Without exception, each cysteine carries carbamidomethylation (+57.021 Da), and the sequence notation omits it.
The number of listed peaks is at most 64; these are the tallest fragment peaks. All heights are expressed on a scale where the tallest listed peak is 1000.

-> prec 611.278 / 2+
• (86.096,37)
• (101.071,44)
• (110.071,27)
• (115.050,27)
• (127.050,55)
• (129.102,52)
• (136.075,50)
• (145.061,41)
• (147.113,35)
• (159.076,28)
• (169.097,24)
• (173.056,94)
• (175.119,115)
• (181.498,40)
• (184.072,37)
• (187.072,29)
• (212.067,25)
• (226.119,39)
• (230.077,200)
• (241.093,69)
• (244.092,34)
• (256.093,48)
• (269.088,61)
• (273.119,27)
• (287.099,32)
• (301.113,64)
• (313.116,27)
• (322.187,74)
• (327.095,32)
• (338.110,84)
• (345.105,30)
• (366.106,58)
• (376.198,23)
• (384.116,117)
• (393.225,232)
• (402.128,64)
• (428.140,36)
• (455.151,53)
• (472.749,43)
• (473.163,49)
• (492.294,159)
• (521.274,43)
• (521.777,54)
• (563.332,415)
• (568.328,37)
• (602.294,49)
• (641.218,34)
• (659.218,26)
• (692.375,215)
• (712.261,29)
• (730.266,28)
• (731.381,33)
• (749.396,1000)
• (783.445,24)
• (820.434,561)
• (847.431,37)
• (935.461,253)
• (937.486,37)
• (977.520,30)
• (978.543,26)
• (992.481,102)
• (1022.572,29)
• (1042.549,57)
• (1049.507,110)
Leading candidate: GDGGDAGEAVAFR (99%)
PTMs: none | Formula: C50H76N16O20 | Matched intensity: 77% | Cleavages seen: 11 of 12 | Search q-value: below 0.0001 | Protein match: SART-1 family protein (TGME49_318140, A0A125YQG8) | Location: 374-386 | Measured neutral mass: 1220.541 Da | Residues the ladder does not order: G1-D2
Fragment ions:
115.050 → internal GG
145.061 → a2
159.076 → internal DA-CO
173.056 → b2
175.119 → y1
187.072 → internal DA
212.067 → b3-H2O
230.077 → b3
244.092 → internal GDA
269.088 → b4-H2O
287.099 → b4
301.113 → internal GGDA
322.187 → y2
345.105 → internal DGGD
376.198 → y3-NH3
384.116 → b5-H2O
393.225 → y3
402.128 → b5
455.151 → b6-H2O
473.163 → b6
492.294 → y4
563.332 → y5
641.218 → b8-H2O
692.375 → y6
712.261 → b9-H2O
730.266 → b9
731.381 → y7-H2O
749.396 → y7
820.434 → y8
935.461 → y9
992.481 → y10
1049.507 → y11

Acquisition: Species sampled: Toxoplasma gondii ME49. The sample: strain: ME49; extract: in-gel tryptic digest. Protein digestion was performed with trypsin. MS/MS acquired on Orbitrap Eclipse.